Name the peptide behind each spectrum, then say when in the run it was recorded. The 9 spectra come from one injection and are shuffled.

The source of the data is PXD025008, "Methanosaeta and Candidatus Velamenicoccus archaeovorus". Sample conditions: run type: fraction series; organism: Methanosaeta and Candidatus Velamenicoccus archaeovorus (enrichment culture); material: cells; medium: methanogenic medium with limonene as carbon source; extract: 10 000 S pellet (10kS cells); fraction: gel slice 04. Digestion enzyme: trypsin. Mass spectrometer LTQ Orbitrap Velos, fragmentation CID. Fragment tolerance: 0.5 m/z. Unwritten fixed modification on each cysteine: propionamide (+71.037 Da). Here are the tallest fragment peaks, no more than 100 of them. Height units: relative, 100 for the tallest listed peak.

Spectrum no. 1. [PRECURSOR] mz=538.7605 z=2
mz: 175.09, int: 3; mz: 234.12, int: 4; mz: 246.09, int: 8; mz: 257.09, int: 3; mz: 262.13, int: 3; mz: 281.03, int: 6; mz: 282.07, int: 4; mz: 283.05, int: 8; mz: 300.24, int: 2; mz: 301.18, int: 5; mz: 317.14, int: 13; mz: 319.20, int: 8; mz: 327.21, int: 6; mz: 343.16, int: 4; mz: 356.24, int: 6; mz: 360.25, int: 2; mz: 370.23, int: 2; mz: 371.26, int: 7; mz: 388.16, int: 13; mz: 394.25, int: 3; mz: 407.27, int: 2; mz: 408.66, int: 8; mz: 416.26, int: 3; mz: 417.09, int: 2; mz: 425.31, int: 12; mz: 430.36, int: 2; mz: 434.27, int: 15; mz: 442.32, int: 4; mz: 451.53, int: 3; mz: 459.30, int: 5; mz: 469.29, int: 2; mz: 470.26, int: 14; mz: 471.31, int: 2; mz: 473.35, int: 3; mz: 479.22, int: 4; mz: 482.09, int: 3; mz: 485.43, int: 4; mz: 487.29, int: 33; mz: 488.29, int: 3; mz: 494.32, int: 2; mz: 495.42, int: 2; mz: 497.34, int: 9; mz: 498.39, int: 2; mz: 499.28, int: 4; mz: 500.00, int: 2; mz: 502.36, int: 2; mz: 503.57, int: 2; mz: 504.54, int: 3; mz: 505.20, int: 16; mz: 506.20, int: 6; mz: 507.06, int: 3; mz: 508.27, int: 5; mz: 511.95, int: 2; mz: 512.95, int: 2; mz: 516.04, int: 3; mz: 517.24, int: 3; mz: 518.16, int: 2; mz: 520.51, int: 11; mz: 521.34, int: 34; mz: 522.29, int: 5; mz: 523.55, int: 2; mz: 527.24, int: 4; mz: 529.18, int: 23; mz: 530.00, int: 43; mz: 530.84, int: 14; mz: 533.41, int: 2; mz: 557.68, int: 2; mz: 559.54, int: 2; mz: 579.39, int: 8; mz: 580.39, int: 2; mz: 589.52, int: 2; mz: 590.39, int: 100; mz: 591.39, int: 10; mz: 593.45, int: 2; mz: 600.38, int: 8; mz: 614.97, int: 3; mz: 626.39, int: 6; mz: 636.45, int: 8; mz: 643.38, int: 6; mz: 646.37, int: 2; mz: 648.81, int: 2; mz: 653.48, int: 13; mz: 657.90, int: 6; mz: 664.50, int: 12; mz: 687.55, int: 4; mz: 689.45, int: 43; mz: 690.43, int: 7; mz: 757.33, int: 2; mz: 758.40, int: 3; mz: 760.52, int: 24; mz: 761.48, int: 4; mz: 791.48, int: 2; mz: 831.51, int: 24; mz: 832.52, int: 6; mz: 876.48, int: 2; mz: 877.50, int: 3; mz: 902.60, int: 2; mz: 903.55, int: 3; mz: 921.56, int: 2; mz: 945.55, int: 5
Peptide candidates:
1) MNAAVGVDGSR | almost certain, 99%
Fragment matches: {"175.09": "y1", "246.09": "b2", "262.13": "y2", "300.24": "b3-NH3", "301.18": "y3-H2O", "317.14": "b3", "319.20": "y3", "360.25": "a4", "370.23": "b4-H2O", "371.26": "b4-NH3", "388.16": "b4", "434.27": "y4", "459.30": "a5", "469.29": "b5-H2O", "470.26": "b5-NH3", "471.31": "b5-NH3+i", "487.29": "b5", "488.29": "b5+i", "527.24": "b6-NH3", "530.00": "precursor-H2O²⁺", "533.41": "y5", "590.39": "y6", "591.39": "y6+i", "626.39": "b7-NH3", "643.38": "b7", "689.45": "y7", "690.43": "y7+i", "758.40": "b8", "760.52": "y8", "761.48": "y8+i", "831.51": "y9", "832.52": "y9+i", "902.60": "b10", "945.55": "y10"}
tR = 20.4 min

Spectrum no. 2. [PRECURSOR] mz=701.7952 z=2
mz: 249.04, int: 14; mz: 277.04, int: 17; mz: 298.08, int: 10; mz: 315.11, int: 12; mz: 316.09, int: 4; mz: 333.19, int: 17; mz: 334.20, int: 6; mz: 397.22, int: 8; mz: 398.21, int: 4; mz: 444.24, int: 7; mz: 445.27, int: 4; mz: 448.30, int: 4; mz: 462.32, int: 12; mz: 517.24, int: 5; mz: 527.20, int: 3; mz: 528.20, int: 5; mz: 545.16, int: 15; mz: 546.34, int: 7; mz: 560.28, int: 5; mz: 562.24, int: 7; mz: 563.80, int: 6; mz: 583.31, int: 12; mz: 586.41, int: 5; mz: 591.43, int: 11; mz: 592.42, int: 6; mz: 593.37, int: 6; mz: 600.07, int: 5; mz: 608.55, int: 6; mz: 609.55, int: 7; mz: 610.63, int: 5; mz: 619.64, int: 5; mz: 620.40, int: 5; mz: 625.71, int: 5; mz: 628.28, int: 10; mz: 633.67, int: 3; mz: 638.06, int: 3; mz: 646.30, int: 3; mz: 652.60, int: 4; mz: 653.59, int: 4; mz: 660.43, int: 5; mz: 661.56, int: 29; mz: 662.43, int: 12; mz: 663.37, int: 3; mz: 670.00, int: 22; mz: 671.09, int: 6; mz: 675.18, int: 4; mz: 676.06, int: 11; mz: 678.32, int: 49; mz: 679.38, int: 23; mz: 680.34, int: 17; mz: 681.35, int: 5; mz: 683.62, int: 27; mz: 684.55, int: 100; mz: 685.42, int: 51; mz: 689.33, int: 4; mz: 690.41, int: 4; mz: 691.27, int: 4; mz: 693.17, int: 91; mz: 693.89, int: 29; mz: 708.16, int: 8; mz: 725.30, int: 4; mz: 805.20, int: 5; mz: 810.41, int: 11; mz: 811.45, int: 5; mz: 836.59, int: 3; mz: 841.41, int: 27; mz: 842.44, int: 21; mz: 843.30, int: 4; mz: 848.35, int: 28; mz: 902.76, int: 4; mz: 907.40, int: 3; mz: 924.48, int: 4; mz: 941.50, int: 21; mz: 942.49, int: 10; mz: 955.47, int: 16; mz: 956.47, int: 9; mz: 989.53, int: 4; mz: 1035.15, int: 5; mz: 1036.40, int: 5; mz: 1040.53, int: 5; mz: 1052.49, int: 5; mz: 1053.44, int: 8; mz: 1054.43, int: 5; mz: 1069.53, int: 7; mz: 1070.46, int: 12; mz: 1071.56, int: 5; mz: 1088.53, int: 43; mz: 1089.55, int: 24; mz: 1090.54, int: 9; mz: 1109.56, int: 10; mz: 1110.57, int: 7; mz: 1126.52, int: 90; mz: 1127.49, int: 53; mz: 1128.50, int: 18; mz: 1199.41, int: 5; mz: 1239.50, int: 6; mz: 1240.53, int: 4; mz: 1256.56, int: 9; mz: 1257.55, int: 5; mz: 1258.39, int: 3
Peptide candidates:
1) FEGNNYSEEWK | highly likely, 90%
Fragment matches: {"249.04": "a2", "277.04": "b2", "333.19": "y2", "334.20": "b3", "444.24": "y3-H2O", "448.30": "b4", "462.32": "y3", "545.16": "b5-NH3", "562.24": "b5", "563.80": "y9²⁺", "591.43": "y4", "628.28": "y10²⁺", "660.43": "y5-H2O", "678.32": "y5", "679.38": "y5+i", "693.17": "precursor-H2O²⁺", "725.30": "b6", "841.41": "y6", "941.50": "b8", "942.49": "b8+i", "955.47": "y7", "956.47": "y7+i", "1053.44": "b9-NH3", "1054.43": "b9-NH3+i", "1069.53": "y8", "1070.46": "b9", "1071.56": "b9+i", "1109.56": "y9-NH3", "1110.57": "y9-NH3+i", "1126.52": "y9", "1127.49": "y9+i", "1239.50": "b10-NH3", "1240.53": "b10-NH3+i", "1256.56": "b10", "1257.55": "b10+i"}
tR = 36.1 min

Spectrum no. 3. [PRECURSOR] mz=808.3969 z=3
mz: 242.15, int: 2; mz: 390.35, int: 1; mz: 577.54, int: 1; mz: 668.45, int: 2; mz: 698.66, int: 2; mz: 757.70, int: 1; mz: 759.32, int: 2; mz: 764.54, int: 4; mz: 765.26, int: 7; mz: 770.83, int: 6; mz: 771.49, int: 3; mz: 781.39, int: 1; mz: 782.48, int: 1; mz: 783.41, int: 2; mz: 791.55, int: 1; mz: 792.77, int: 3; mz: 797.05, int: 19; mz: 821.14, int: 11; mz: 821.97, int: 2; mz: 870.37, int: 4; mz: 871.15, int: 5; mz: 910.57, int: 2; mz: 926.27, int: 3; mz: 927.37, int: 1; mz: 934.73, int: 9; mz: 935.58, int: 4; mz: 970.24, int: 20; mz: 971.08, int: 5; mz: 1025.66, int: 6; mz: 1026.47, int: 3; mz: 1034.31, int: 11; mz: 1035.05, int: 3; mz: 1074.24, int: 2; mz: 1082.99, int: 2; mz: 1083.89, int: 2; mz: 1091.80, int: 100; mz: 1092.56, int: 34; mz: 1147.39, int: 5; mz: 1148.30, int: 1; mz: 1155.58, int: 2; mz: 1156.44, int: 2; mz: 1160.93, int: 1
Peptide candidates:
1) IQDQAQVGGMLEKDELYDTAAK | almost certain, 99%
Fragment matches: {"668.45": "y6", "770.83": "y21³⁺", "783.41": "b7", "792.77": "y14²⁺", "821.14": "y15²⁺", "934.73": "y17²⁺", "970.24": "y18²⁺", "1025.66": "y9", "1026.47": "y9+i", "1034.31": "y19²⁺", "1091.80": "y20²⁺", "1155.58": "y21²⁺"}
tR = 47.6 min

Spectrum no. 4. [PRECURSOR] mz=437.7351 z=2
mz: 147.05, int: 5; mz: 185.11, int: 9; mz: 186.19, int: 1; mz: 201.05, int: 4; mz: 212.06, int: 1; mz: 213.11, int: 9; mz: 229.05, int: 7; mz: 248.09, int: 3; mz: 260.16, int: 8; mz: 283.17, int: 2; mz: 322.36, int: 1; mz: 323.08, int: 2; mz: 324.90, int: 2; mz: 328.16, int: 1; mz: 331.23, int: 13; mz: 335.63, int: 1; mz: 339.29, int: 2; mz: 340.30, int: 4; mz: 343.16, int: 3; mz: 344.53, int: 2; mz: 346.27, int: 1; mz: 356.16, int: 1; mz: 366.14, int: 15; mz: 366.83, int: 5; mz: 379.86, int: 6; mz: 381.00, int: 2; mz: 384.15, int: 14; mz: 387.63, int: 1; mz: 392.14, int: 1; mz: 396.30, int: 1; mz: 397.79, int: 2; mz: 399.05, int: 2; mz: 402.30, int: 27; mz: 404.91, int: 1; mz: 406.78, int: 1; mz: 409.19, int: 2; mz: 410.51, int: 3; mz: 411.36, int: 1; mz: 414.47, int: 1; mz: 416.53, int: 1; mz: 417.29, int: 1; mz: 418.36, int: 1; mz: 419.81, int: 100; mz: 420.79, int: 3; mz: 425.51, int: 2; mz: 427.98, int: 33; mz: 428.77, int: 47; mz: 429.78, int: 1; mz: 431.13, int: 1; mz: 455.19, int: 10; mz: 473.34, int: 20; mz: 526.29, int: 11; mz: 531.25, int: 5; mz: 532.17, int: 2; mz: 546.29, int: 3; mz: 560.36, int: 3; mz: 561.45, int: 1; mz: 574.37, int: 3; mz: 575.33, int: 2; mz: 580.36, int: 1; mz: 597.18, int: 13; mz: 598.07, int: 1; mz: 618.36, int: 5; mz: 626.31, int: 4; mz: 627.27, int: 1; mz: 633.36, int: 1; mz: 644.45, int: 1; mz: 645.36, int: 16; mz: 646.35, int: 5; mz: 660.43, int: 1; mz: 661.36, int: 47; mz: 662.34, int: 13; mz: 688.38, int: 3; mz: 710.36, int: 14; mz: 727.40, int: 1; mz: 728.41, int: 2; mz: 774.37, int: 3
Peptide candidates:
1) EGNTAAALK | almost certain, 99%
Fragment matches: {"147.05": "y1", "260.16": "y2", "283.17": "b3-H2O", "331.23": "y3", "384.15": "b4-H2O", "402.30": "y4 or b4", "428.77": "precursor-H2O²⁺", "455.19": "b5-H2O", "473.34": "y5 or b5", "526.29": "b6-H2O", "574.37": "y6", "597.18": "b7-H2O", "598.07": "b7-H2O+i", "688.38": "y7", "710.36": "b8-H2O"}
tR = 10.9 min

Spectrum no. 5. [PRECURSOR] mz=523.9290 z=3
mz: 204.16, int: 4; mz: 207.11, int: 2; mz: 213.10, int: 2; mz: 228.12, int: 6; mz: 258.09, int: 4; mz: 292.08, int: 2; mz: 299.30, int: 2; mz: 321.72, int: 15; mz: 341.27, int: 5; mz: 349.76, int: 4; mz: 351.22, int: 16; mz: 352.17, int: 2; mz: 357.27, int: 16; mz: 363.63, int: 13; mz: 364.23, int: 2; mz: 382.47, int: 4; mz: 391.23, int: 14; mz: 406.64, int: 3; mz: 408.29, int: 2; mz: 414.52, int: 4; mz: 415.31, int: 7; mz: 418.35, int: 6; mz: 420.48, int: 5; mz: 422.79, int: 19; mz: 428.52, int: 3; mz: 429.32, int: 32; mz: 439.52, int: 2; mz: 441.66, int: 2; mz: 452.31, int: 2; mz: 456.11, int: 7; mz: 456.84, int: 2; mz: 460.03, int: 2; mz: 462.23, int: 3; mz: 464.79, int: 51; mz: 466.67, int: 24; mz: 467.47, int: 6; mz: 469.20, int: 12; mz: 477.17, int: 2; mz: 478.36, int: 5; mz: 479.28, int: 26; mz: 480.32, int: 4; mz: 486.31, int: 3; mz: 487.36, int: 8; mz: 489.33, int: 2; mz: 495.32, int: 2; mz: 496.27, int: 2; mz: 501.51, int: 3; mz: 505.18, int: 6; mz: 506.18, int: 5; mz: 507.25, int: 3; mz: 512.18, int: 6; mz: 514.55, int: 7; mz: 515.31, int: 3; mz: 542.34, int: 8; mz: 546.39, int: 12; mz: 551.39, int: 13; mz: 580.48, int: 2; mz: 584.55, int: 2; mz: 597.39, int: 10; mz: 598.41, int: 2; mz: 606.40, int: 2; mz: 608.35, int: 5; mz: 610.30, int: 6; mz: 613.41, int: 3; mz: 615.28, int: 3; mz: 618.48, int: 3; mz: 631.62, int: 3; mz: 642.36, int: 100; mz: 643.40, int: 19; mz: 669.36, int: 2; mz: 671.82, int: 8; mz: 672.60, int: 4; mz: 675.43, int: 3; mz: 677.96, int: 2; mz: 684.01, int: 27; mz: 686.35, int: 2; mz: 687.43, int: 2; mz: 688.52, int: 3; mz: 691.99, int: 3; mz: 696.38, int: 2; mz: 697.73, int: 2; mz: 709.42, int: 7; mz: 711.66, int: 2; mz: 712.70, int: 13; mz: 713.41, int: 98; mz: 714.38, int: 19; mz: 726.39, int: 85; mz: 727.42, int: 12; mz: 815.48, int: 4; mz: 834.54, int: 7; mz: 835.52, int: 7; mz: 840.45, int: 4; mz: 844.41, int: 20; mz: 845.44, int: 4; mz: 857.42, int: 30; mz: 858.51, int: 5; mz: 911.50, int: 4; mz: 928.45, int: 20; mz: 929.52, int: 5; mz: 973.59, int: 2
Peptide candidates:
1) LNLQQEMAYQFGK | almost certain, 99%
Fragment matches: {"204.16": "y2", "228.12": "b2", "321.72": "y5²⁺", "341.27": "b3", "351.22": "y3", "352.17": "y3+i", "357.27": "y6²⁺", "363.63": "b6²⁺", "422.79": "y7²⁺", "429.32": "b7²⁺", "452.31": "b4-NH3", "464.79": "b8²⁺", "469.20": "b4", "479.28": "y4", "480.32": "y4+i", "487.36": "y8²⁺", "542.34": "y9-H2O²⁺", "546.39": "b9²⁺", "551.39": "y9²⁺", "597.39": "b5", "598.41": "b5+i", "615.28": "y10²⁺", "642.36": "y5", "643.40": "y5+i", "671.82": "y11²⁺", "684.01": "b11²⁺", "712.70": "b12²⁺", "713.41": "y6", "714.38": "y6+i", "726.39": "b6", "727.42": "b6+i", "844.41": "y7", "845.44": "y7+i", "857.42": "b7", "858.51": "b7+i", "928.45": "b8", "929.52": "b8+i"}
tR = 55.1 min

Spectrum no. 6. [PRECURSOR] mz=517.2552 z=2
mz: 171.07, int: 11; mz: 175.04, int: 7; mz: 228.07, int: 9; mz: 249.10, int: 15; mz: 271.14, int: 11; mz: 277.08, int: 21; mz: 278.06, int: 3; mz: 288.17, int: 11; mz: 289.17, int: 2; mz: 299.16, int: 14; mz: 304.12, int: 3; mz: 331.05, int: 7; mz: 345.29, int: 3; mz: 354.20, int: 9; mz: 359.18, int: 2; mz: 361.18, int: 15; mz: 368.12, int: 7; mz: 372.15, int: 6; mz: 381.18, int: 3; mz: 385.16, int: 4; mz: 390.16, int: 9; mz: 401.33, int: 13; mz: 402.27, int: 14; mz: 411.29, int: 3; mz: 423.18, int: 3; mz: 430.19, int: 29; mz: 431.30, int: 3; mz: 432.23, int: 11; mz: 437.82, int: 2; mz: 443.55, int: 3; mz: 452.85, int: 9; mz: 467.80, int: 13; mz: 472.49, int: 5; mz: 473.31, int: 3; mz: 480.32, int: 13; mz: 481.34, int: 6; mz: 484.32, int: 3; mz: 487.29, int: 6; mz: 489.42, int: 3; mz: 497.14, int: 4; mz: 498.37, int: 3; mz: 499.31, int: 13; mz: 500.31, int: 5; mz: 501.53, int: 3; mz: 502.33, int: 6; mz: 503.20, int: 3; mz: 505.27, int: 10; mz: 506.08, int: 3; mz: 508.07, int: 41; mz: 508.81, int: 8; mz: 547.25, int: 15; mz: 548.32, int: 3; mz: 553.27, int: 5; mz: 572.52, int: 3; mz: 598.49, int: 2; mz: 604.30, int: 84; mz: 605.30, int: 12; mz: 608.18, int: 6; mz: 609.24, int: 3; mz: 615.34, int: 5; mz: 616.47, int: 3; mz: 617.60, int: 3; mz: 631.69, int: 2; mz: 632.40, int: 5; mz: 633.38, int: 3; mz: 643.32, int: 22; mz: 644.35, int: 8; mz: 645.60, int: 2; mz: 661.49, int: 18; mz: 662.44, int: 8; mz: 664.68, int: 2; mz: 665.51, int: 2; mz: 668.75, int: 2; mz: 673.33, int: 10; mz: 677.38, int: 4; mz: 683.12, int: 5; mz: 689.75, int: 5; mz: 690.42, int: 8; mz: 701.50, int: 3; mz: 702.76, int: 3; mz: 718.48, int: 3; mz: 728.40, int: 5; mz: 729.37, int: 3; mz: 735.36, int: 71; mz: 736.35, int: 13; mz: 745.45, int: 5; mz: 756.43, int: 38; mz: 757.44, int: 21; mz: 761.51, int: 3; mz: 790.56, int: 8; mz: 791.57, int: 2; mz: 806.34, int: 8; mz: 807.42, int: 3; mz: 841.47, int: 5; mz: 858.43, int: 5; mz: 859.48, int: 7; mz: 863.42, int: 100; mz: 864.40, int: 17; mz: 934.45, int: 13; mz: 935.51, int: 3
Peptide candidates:
1) VAGAMGWWR | almost certain, 99%
Fragment matches: {"171.07": "b2", "175.04": "y1", "228.07": "b3", "271.14": "a4", "299.16": "b4", "361.18": "y2", "430.19": "b5", "431.30": "b5+i", "432.23": "y7²⁺", "467.80": "y8²⁺", "487.29": "b6", "508.07": "precursor-H2O²⁺", "547.25": "y3", "548.32": "y3+i", "604.30": "y4", "605.30": "y4+i", "673.33": "b7", "735.36": "y5", "736.35": "y5+i", "806.34": "y6", "807.42": "y6+i", "841.47": "b8-H2O", "859.48": "b8", "863.42": "y7", "864.40": "y7+i", "934.45": "y8", "935.51": "y8+i"}
tR = 50.2 min

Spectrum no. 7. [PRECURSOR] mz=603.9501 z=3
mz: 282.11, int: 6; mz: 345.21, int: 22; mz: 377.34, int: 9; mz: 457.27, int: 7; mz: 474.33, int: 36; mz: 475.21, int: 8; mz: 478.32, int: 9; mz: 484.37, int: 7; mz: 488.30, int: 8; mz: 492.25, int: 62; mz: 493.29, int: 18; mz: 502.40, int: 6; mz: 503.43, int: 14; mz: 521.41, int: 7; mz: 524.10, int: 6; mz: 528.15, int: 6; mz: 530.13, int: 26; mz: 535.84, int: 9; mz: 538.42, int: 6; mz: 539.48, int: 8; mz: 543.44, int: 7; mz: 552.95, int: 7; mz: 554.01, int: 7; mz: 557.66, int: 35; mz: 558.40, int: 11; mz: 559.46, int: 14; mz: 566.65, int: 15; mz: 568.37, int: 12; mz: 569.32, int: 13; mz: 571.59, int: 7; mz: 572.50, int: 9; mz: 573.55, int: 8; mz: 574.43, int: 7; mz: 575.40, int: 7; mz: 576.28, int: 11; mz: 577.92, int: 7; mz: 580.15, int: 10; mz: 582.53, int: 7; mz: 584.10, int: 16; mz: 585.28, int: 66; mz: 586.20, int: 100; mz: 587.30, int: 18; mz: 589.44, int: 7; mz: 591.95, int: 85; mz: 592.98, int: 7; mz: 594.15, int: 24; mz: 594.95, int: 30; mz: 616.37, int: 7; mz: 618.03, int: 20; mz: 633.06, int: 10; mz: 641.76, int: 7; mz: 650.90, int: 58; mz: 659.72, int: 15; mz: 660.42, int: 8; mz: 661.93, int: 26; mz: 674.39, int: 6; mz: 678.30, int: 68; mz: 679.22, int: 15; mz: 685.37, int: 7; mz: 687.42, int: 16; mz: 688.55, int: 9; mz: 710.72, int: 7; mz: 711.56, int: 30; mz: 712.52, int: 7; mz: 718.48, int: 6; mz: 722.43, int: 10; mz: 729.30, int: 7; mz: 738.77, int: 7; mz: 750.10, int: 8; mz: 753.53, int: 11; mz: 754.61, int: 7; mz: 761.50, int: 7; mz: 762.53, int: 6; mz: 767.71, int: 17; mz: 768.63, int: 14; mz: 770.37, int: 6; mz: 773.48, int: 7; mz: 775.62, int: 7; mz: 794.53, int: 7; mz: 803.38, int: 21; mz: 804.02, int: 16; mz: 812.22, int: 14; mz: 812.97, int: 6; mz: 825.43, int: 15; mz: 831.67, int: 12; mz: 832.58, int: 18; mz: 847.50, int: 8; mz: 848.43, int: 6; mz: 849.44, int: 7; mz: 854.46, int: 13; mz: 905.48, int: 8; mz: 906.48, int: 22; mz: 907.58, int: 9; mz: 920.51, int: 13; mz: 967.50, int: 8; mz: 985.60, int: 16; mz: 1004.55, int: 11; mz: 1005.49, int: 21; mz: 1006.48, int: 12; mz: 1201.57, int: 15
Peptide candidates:
1) VSSYFGENTFSVPTM(+15.99)K | almost certain, 99%
Fragment matches: {"492.25": "y4", "557.66": "b10-H2O²⁺", "566.65": "b10²⁺", "584.10": "b5", "585.28": "y10²⁺", "650.90": "b12-H2O²⁺", "659.72": "b12²⁺", "678.30": "y6", "679.22": "y6+i", "687.42": "y12²⁺", "770.37": "b7", "825.43": "y7", "832.58": "b15²⁺", "985.60": "b9"}
tR = 51.3 min

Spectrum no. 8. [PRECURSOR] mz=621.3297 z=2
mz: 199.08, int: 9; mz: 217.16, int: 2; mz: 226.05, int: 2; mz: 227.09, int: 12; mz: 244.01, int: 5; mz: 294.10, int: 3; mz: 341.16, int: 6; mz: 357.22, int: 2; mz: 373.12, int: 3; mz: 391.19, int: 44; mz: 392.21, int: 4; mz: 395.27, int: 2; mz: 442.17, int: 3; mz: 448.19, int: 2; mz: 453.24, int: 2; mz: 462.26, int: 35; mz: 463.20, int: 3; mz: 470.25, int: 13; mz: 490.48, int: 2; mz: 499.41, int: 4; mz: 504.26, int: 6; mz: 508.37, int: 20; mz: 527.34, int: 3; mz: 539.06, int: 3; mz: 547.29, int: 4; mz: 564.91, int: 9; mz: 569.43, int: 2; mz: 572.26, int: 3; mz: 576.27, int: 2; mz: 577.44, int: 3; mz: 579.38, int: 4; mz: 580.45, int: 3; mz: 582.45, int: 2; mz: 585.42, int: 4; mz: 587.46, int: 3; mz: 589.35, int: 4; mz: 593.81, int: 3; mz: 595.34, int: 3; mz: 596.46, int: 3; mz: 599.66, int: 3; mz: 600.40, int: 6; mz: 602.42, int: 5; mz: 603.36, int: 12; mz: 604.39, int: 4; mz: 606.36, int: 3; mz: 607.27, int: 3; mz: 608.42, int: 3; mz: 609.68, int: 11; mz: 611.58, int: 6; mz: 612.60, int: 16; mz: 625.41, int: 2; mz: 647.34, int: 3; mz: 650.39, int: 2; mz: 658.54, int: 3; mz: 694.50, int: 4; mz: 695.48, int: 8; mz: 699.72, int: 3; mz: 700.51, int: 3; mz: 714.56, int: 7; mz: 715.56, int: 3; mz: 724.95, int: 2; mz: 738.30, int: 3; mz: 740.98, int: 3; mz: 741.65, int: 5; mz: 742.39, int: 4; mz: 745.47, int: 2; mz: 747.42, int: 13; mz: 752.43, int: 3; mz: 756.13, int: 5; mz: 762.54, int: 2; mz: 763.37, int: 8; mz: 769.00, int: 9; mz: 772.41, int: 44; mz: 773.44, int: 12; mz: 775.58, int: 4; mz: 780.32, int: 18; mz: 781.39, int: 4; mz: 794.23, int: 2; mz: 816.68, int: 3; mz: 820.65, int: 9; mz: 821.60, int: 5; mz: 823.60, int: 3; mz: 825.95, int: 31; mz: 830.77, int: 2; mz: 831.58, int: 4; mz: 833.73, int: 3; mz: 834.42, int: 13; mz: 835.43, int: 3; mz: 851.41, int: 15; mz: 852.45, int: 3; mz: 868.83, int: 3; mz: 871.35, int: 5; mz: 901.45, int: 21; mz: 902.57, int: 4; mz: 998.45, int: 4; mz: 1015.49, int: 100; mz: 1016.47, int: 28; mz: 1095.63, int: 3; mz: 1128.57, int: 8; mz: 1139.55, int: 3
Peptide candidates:
1) ILNEFYAPFK | almost certain, 99%
Fragment matches: {"199.08": "a2", "227.09": "b2", "294.10": "y2", "341.16": "b3", "391.19": "y3", "392.21": "y3+i", "453.24": "b4-NH3", "462.26": "y4", "463.20": "y4+i", "470.25": "b4", "508.37": "y8²⁺", "564.91": "y9²⁺", "589.35": "a5", "612.60": "precursor-H2O²⁺", "625.41": "y5", "752.43": "a6", "763.37": "b6-NH3", "772.41": "y6", "773.44": "y6+i", "780.32": "b6", "781.39": "b6+i", "834.42": "b7-NH3", "835.43": "b7-NH3+i", "851.41": "b7", "852.45": "b7+i", "901.45": "y7", "902.57": "y7+i", "998.45": "y8-NH3", "1015.49": "y8", "1016.47": "y8+i", "1095.63": "b9", "1128.57": "y9"}
tR = 57.3 min

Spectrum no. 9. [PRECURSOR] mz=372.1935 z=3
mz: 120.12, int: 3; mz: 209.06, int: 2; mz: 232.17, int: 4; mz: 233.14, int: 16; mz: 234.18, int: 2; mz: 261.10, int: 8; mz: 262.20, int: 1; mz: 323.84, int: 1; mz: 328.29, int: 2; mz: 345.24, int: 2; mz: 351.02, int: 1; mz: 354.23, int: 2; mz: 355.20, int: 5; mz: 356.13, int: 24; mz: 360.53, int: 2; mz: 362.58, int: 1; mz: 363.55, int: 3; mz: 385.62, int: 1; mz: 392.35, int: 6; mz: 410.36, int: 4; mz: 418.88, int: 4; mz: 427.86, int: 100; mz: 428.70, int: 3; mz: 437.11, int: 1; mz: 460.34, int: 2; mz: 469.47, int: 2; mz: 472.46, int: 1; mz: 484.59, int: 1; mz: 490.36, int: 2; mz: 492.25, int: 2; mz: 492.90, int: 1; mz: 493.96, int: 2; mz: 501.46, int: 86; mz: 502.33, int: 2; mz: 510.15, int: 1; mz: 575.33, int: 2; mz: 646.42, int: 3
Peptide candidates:
1) LFAHADDLGR | almost certain, 99%
Fragment matches: {"120.12": "imm F", "232.17": "y2", "233.14": "a2", "261.10": "b2", "345.24": "y3", "392.35": "y7²⁺", "418.88": "y8-H2O²⁺", "427.86": "y8²⁺", "460.34": "y4", "501.46": "y9²⁺", "575.33": "y5", "646.42": "y6"}
tR = 30.8 min